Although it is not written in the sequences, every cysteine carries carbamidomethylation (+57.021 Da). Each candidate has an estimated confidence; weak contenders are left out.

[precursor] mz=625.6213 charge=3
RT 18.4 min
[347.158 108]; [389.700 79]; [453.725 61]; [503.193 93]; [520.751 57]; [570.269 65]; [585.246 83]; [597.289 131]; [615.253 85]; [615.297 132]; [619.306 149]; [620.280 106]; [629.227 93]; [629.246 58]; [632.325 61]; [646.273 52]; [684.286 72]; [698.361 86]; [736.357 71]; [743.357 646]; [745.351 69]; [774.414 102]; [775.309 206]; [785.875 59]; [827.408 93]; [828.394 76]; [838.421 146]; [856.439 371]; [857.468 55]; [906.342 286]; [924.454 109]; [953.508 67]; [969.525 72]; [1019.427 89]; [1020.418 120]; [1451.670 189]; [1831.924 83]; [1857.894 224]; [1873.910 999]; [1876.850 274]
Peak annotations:
743.36: b6
856.44: b7
906.34: y7
775.31: y6
615.30: b5
597.29: b5-18
1019.43: y8
969.53: b8
Possible sequences: {"KLEEDQIIMED[-18.0106]QNCK": "very low, 30%", "KLEEDQIIME[-18.0106]DQNCK": "very low, 10%"}
Observed mass: 1873.842 Da

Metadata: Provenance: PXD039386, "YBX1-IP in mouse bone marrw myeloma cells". Species sampled: Mus musculus. Conditions of this sample: material: bone marrow myeloma cells; treatment: immunoprecipitation with anti-YBX1 antibody; extract: YBX1 immunoprecipitate, in-gel trypsin digest. Digested with trypsin. Note that the data were acquired on Q Exactive HF with CID fragmentation.